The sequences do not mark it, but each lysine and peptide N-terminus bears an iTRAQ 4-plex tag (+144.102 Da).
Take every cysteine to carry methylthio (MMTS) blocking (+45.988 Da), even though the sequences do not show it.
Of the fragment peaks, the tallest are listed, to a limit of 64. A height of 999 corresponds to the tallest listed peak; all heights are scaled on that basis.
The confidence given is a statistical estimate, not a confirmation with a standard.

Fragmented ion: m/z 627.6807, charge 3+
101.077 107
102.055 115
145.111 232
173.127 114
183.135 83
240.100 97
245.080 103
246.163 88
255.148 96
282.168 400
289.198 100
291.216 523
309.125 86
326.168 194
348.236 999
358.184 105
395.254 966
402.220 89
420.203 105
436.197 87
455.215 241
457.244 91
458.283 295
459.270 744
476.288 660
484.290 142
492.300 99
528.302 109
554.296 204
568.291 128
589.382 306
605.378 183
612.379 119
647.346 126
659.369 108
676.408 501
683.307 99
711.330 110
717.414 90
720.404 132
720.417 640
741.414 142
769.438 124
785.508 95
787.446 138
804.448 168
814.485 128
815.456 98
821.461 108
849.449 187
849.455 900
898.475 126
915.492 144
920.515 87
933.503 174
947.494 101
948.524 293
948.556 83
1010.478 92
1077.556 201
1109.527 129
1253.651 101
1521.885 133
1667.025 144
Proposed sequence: HLPLDEVEQSIQGK
Match probability: 0.99
Modified residues: only the fixed ones
Monoisotopic mass: 1880.0247 Da
Precursor mass error: -2.4 ppm
Explained intensity: 66%
Backbone bonds with an ion: 13 of 13
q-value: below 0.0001
Measured neutral mass: 1880.020 Da
Order taken from the database: none
Fragment assignments: 291.216 = y1, 348.236 = y2, 476.288 = y3, 589.382 = y4, 676.408 = y5, 933.503 = y7, 282.168 = b1, 395.254 = b2, 492.300 = b3, 605.378 = b4, 720.417 = b5, 849.455 = b6, 948.524 = b7, 1077.556 = b8, 458.283 = y3-H2O, 459.270 = y3-NH3, 787.446 = y6-NH3, 915.492 = y7-H2O, 821.461 = a6, 326.168 = int(PLD), 455.215 = int(PLDE), 102.055 = imm E, 145.111 = cleaved tag

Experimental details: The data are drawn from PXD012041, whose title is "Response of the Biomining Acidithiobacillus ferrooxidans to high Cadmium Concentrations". Organism of origin: Acidithiobacillus ferrooxidans ATCC 53993. Sample conditions: strain: ATCC 53993; material: cells; itraq mix: control (114), adapted to 100 mM CdSO4 (115), 60 min shock in 75 mM CdSO4 (116). Cleavage enzyme: trypsin. Note that the instrument was TripleTOF 5600.